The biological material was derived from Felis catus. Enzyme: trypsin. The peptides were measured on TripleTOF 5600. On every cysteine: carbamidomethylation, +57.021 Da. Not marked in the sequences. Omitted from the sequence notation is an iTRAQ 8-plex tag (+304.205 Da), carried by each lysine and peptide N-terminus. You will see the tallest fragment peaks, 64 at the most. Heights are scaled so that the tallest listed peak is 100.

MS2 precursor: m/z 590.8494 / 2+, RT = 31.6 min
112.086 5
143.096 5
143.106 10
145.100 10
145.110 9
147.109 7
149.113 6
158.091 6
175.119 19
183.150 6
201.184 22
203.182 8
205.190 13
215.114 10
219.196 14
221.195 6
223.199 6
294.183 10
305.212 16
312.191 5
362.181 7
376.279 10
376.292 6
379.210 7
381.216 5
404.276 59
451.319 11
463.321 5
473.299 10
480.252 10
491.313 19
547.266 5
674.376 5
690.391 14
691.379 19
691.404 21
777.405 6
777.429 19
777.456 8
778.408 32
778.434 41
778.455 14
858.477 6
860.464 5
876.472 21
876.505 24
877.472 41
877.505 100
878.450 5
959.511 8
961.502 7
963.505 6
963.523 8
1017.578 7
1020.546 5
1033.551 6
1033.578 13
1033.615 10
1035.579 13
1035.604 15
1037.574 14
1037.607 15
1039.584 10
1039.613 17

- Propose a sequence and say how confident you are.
  VSPLTFGR
Confidence in the match: 0.99

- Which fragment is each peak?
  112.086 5 Imm-R-NH3
143.096 5 none
143.106 10 none
145.100 10 none
145.110 9 none
147.109 7 none
149.113 6 none
158.091 6 y1-NH3
175.119 19 y1
183.150 6 none
201.184 22 none
203.182 8 none
205.190 13 none
215.114 10 y2-NH3
219.196 14 none
221.195 6 none
223.199 6 none
294.183 10 int PLT-H2O
305.212 16 whole tag
312.191 5 int PLT
362.181 7 y3-NH3
376.279 10 none
376.292 6 a1
379.210 7 y3
381.216 5 none
404.276 59 b1
451.319 11 none
463.321 5 a2
473.299 10 b2-H2O
480.252 10 y4
491.313 19 b2
547.266 5 none
674.376 5 none
690.391 14 y6
691.379 19 none
691.404 21 none
777.405 6 none
777.429 19 y7
777.456 8 none
778.408 32 none
778.434 41 none
778.455 14 none
858.477 6 none
860.464 5 none
876.472 21 none
876.505 24 none
877.472 41 none
877.505 100 none
878.450 5 none
959.511 8 none
961.502 7 none
963.505 6 none
963.523 8 none
1017.578 7 none
1020.546 5 none
1033.551 6 none
1033.578 13 none
1033.615 10 none
1035.579 13 none
1035.604 15 none
1037.574 14 none
1037.607 15 none
1039.584 10 none
1039.613 17 none

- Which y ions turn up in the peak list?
  y1, y3, y4, y6 and y7.